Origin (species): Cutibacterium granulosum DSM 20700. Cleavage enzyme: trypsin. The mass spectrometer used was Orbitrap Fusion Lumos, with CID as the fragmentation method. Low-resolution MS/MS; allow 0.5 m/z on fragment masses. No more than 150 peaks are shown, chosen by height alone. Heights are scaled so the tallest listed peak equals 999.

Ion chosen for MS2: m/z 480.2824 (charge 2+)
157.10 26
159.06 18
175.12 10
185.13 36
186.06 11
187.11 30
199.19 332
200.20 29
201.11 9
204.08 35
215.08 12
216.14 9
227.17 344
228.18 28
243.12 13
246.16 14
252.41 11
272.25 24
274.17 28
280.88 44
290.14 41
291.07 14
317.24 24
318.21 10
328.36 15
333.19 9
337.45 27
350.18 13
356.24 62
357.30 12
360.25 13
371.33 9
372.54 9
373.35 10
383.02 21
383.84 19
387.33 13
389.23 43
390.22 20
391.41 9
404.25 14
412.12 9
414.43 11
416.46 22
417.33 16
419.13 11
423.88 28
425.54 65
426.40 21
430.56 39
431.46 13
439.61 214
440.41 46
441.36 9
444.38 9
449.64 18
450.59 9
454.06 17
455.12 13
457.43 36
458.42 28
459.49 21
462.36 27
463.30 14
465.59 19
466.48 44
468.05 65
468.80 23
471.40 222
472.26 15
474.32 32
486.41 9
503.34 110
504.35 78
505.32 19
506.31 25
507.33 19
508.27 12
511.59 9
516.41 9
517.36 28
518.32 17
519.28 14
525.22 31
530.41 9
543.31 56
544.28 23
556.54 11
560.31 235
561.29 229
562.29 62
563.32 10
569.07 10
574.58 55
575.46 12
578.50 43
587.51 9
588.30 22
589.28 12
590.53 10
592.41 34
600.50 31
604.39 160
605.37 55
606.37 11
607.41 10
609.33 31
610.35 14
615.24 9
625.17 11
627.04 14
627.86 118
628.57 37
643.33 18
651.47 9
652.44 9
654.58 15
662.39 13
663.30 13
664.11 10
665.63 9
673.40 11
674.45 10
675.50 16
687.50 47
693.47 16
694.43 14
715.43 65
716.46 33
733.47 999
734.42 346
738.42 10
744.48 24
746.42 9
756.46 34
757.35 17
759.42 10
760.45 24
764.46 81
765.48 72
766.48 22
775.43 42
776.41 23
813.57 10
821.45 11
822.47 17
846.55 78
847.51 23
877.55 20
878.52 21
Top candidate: LLETWIGK
How sure: 0.99
Matched intensity: 46% | Backbone bonds with an ion: 6 of 7 | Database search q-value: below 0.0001 | From protein: Hydrolase, alpha/beta fold family protein (H641_07697, U1F9M1) | Residues: 153-160 | Residues the ladder does not order: G7-K8
Peak annotations:
y2-NH3 187.11
a2 199.19
y2 204.08
b2 227.17
y3 317.24
b3 356.24
b3 isotope 357.30
b4 457.43
p-H2O++ 471.40
y4 503.34
y5 604.39
y5 isotope 605.37
y6-H2O 715.43
y6 733.47
y6 isotope 734.42
b6 756.46
b6 isotope 757.35
y7 846.55
y7 isotope 847.51